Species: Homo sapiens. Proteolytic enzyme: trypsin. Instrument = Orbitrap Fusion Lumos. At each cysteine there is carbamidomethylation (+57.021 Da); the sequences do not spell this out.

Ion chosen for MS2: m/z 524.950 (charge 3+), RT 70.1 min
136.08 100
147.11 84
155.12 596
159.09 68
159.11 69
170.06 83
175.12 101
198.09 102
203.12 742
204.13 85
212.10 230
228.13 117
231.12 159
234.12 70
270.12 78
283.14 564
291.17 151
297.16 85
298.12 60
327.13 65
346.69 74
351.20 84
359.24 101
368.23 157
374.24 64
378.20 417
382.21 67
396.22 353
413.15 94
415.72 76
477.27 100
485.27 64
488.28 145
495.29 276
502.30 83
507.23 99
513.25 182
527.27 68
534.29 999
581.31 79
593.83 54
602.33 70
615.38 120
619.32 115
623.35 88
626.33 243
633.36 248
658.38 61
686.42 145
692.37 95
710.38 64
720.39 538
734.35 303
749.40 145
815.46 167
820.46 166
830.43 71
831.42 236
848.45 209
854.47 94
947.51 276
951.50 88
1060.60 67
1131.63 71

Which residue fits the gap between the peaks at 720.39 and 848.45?
The gap is 128.06, which matches glutamine (Q), residue mass 128.06.

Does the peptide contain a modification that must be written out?
No modification to report.

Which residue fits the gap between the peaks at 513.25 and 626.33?
Measured gap 113.08 versus residue mass 113.08: a match to leucine or isoleucine (L/I).

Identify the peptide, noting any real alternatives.
1. VMPNAIVQSVGVSSGK 0.99

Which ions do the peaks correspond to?
- 147.11: y1
- 204.13: y2
- 291.17: y3
- 378.20: y4
- 477.27: y5
- 534.29: y6
- 633.36: y7
- 720.39: y8
- 848.45: y9
- 947.51: y10
- 1060.60: y11
- 1131.63: y12
- 231.12: b2
- 513.25: b5
- 626.33: b6
- 830.43: y9-H2O
- 831.42: y9-NH3
- 415.72: y9-H2O²⁺
- 203.12: a2
- 212.10: int(PN)
- 228.13: int(VQ)
- 283.14: int(PNA)
- 396.22: int(PNAI)
- 495.29: int(PNAIV)
- 623.35: int(PNAIVQ)

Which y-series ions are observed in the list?
y1, y2, y3, y4, y5, y6, y7, y8, y9, y10, y11 and y12.

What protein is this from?
Apoptosis-inducing factor 1, mitochondrial (AIFM1, O95831), residues 363 to 378.